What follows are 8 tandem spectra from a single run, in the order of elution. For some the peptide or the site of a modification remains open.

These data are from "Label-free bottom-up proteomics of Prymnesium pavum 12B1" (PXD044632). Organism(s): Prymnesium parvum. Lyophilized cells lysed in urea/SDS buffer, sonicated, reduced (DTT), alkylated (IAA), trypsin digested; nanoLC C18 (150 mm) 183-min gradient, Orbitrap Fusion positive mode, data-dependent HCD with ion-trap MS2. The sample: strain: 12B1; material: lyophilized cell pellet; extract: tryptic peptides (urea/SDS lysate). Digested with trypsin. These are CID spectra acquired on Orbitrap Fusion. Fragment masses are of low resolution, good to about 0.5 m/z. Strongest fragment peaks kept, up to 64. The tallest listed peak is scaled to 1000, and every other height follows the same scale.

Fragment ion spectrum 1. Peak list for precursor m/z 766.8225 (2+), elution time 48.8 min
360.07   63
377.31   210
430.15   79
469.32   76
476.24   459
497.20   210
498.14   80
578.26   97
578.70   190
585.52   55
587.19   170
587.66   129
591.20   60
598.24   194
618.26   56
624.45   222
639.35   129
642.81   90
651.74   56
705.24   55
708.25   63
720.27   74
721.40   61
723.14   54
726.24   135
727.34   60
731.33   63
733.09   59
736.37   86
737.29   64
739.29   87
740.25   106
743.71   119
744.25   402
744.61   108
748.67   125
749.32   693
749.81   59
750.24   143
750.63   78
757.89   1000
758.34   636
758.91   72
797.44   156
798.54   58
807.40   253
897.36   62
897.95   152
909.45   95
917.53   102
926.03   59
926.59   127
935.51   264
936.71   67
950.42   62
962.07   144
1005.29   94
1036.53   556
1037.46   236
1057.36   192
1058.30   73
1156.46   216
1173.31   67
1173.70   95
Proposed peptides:
1. [+27.9949]-MAEHTQSEDVAMR - good
Peak assignments: 360.07 -> b3+; 377.31 -> y3+; 469.32 -> a4+; 476.24 -> y4+; 497.20 -> b4+; 498.14 -> b4+ M+1; 587.19 -> y10++; 591.20 -> y5+; 598.24 -> b5+; 651.74 -> y11++; 708.25 -> b6-H2O+; 720.27 -> y6+; 726.24 -> b6+; 727.34 -> b6+ M+1; 757.89 -> p-H2O++; 807.40 -> y7+; 935.51 -> y8+; 936.71 -> y8+ M+1; 1036.53 -> y9+; 1037.46 -> y9+ M+1; 1057.36 -> b9+; 1058.30 -> b9+ M+1; 1156.46 -> b10+

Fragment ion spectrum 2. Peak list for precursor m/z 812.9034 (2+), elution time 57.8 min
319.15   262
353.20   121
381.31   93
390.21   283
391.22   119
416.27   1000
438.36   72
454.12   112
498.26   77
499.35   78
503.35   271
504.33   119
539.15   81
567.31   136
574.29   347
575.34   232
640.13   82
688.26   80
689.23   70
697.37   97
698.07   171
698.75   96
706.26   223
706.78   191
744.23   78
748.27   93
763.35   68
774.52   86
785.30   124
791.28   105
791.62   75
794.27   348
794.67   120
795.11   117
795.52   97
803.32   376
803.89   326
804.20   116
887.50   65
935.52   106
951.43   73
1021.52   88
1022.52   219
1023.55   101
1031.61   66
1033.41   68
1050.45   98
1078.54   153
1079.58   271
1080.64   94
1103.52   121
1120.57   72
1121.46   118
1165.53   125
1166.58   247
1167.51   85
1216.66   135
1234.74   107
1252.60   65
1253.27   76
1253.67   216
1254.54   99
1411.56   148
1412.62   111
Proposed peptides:
1. VLSASSGSC[+57.0215]TVALADGK with an M+2 precursor - firm
Peak assignments: 319.15 -> y3+; 353.20 -> b4-H2O+; 390.21 -> y4+; 503.35 -> y5+; 504.33 -> y5+ M+1; 574.29 -> y6+; 774.52 -> y8+; 803.32 -> p-H2O++; 803.89 -> p-NH3++; 1021.52 -> y10+; 1031.61 -> b11-H2O+; 1078.54 -> y11+; 1120.57 -> b12+; 1165.53 -> y12+; 1252.60 -> y13+

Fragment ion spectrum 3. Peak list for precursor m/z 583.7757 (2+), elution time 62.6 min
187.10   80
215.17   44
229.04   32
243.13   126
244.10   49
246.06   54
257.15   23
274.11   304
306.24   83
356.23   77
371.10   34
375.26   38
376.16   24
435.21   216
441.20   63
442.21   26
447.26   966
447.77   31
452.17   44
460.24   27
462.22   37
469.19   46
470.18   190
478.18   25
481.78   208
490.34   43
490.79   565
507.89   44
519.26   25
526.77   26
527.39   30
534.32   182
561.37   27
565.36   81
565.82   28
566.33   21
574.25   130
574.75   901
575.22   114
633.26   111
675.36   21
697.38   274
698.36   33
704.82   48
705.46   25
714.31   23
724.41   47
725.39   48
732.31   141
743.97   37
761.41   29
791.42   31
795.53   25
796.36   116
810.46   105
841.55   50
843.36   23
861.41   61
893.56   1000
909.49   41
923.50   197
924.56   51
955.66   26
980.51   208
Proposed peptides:
1. DASPVYVEMR - firm
Peak assignments: 187.10 -> b2+; 246.06 -> a3+; 274.11 -> b3+; 306.24 -> y2+; 371.10 -> b4+; 435.21 -> y3+; 447.26 -> y7++; 452.17 -> b5-H2O+; 470.18 -> b5+; 481.78 -> y8-H2O++; 490.79 -> y8++; 534.32 -> y4+; 574.75 -> p-H2O++; 633.26 -> b6+; 697.38 -> y5+; 698.36 -> y5+ M+1; 714.31 -> b7-H2O+; 732.31 -> b7+; 796.36 -> y6+; 843.36 -> b8-H2O+; 861.41 -> b8+; 893.56 -> y7+; 980.51 -> y8+

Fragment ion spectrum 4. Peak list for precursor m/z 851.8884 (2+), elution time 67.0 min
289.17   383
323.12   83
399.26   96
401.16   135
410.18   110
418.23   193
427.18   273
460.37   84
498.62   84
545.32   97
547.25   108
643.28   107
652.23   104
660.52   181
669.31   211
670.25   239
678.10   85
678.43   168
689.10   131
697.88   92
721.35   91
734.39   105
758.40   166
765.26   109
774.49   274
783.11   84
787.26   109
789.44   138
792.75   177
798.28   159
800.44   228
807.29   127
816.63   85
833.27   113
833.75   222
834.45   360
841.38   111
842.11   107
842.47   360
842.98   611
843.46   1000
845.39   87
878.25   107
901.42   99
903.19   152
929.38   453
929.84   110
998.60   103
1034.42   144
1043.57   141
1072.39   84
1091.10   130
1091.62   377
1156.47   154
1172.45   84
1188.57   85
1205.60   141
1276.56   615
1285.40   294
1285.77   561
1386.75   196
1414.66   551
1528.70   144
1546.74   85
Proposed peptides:
1. [+27.9949]-RLEANGMENIEENR - fair
Peak assignments: 289.17 -> y2+; 399.26 -> a3+; 410.18 -> b3-NH3+; 418.23 -> y3+; 427.18 -> b3+; 547.25 -> y4+; 643.28 -> y5-NH3+ or b11++; 652.23 -> b6-NH3+; 660.52 -> y5+; 669.31 -> b6+; 774.49 -> y6+; 800.44 -> b7+; 842.98 -> p-H2O++; 903.19 -> y7+; 929.38 -> b8+; 1034.42 -> y8+; 1043.57 -> b9+; 1091.62 -> y9+; 1156.47 -> b10+; 1188.57 -> y10-NH3+; 1205.60 -> y10+; 1276.56 -> y11+; 1285.77 -> b11+; 1414.66 -> b12+; 1528.70 -> b13+

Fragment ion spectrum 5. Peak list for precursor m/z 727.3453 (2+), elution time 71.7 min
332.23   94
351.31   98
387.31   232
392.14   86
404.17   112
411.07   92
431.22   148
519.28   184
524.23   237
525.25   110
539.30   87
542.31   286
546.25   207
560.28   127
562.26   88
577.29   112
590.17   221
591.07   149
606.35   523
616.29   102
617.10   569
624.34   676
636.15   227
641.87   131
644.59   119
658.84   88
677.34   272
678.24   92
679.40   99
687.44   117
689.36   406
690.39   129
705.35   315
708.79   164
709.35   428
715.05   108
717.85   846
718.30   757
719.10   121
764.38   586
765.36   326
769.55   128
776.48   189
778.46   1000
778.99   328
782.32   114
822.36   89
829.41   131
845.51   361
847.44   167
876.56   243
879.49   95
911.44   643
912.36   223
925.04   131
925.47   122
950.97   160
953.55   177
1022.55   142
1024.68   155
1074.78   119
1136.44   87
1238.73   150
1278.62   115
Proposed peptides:
1. EVEALFSASDSAAR with an M+1 precursor - good
Peak assignments: 404.17 -> y4+; 519.28 -> y5+; 524.23 -> b5-H2O+; 525.25 -> b5-H2O+ M+1; 542.31 -> b5+; 606.35 -> y6+; 677.34 -> y7+; 678.24 -> y7+ M+1; 689.36 -> b6+; 690.39 -> b6+ M+1; 717.85 -> p-H2O++; 764.38 -> y8+; 765.36 -> y8+ M+1; 776.48 -> b7+; 829.41 -> b8-H2O+; 847.44 -> b8+; 911.44 -> y9+; 912.36 -> y9+ M+1; 1024.68 -> y10+; 1136.44 -> b11+; 1278.62 -> b13+

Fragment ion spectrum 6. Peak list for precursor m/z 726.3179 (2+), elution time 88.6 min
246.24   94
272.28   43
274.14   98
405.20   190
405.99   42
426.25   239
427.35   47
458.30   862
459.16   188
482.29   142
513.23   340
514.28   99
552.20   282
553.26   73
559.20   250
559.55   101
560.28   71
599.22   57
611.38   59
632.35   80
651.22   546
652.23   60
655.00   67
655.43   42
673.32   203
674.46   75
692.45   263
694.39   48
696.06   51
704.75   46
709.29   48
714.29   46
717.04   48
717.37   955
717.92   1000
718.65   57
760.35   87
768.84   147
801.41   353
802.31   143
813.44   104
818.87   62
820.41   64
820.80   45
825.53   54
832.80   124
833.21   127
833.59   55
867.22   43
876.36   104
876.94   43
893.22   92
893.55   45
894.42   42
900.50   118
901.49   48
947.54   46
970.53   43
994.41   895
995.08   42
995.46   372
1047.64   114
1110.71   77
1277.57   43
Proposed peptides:
1. [+27.9949]-GGMMFVQNTPDAR - good
Peak assignments: 246.24 -> y2+; 274.14 -> b3+; 405.20 -> b4+; 458.30 -> y4+; 459.16 -> y4+ M+1; 552.20 -> b5+; 553.26 -> b5+ M+1; 559.20 -> y5+; 651.22 -> b6+; 652.23 -> b6+ M+1; 673.32 -> y6+; 674.46 -> y6+ M+1; 717.37 -> p-H2O++; 801.41 -> y7+; 802.31 -> y7+ M+1; 876.36 -> b8-NH3+; 900.50 -> y8+; 901.49 -> y8+ M+1; 994.41 -> b9+; 1047.64 -> y9+; 1277.57 -> b12+

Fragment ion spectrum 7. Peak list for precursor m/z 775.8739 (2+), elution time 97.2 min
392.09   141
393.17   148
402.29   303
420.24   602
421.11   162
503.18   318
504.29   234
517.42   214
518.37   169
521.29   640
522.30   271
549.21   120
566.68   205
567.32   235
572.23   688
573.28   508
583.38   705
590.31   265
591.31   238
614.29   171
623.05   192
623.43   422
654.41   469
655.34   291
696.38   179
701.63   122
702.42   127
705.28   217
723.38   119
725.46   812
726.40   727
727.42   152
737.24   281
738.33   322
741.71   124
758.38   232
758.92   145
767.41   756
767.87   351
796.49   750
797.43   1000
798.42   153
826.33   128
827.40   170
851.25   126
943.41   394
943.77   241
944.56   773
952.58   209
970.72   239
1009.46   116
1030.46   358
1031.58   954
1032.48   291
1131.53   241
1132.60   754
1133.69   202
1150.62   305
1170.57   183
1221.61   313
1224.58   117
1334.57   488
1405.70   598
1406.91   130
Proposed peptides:
1. [+27.9949]-YDLTSFAAHDALAK - fair
Peak assignments: 392.09 -> a3+; 402.29 -> y4+; 420.24 -> b3+; 421.11 -> b3+ M+1; 503.18 -> b4-H2O+; 517.42 -> y5+; 521.29 -> b4+; 522.30 -> b4+ M+1; 590.31 -> b5-H2O+; 623.05 -> y12++; 654.41 -> y6+; 725.46 -> y7+; 796.49 -> y8+; 826.33 -> b7+; 943.41 -> y9+; 1030.46 -> y10+; 1131.53 -> y11+ or b10-H2O+

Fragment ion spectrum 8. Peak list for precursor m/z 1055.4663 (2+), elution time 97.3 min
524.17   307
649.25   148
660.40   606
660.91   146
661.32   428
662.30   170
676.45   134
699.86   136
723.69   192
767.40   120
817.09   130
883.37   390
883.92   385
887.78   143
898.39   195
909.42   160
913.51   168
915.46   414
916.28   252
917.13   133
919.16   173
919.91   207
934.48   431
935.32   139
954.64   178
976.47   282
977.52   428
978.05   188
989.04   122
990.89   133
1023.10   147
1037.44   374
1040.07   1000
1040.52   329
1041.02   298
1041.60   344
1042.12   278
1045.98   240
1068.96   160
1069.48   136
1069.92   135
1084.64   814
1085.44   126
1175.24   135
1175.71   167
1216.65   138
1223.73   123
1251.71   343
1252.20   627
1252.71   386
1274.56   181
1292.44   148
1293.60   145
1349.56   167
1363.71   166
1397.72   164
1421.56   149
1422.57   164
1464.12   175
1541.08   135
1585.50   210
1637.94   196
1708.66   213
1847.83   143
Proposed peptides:
1. MGVIASEEEDNPVDVFDDK with an M+1 precursor - good
Peak assignments: 524.17 -> y4+; 817.09 -> b8+; 934.48 -> y8+; 935.32 -> y8+ M+1; 1045.98 -> p-H2O++; 1274.56 -> y11-H2O+; 1292.44 -> y11+; 1293.60 -> y11+ M+1; 1421.56 -> y12+; 1422.57 -> y12+ M+1; 1585.50 -> b15+; 1708.66 -> y15+; 1847.83 -> b17+